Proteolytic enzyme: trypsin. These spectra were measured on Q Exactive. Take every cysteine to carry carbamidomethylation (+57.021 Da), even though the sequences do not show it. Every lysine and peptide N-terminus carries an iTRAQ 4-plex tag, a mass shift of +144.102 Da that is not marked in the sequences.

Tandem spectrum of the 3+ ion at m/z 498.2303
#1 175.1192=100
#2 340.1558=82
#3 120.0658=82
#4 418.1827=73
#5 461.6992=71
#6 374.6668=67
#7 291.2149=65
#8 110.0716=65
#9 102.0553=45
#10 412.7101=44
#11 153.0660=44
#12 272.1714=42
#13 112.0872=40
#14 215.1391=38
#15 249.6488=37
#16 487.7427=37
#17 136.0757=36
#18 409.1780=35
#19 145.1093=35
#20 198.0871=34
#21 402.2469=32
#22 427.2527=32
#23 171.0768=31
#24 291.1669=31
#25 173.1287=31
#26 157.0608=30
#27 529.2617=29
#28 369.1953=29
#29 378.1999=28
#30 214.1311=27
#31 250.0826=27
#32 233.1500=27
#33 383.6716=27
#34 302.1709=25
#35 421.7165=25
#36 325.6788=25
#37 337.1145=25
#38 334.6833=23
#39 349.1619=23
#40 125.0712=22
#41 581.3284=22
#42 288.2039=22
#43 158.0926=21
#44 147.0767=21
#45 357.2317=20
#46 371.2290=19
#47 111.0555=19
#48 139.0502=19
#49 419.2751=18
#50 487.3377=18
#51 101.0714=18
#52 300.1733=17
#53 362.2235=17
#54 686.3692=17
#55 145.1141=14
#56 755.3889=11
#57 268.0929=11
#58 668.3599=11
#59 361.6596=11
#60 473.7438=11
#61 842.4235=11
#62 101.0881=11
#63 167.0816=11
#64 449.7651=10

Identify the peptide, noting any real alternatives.
NQDRPS[Phospho]LS[Phospho]K
Certainty: 85%

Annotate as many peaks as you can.
101.0714 -> Q immonium, 112.0872 -> R-NH3 immonium, 145.1093 -> cleaved tag, 291.2149 -> y1+, 378.1999 -> b5++, 412.7101 -> b6-H3PO4++, 418.1827 -> y5++, 461.6992 -> b6++, 755.3889 -> b5+